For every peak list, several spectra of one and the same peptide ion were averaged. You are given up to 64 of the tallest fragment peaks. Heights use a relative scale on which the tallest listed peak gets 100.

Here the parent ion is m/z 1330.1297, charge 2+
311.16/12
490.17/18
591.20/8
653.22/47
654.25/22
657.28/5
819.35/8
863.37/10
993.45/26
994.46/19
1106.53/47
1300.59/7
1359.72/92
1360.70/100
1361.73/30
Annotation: {"y4": 490.17, "y5": 653.22, "y8": 993.45, "y9": 1106.53, "y12": 1359.72, "b5": 591.20, "b11": 1300.59, "y7-NH3": 863.37, "y5 isotope": 654.25, "y8 isotope": 994.46}
Top hit: EQVFSTYSDN(+0.98)QPGVLIQVYEGER [possible]; EQVFSTYSDNQ(+0.98)PGVLIQVYEGER [unlikely]; EQ(+0.98)VFSTYSDNQPGVLIQVYEGER [unlikely]
From protein: Heat shock 70 kDa protein (HSP70, P11143); Protein positions: 427-449; Species: Zea mays

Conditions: The sample derives from Zea mays. The technique used to fragment the peptides was HCD. Expect fragment mass errors of up to 0.5 m/z.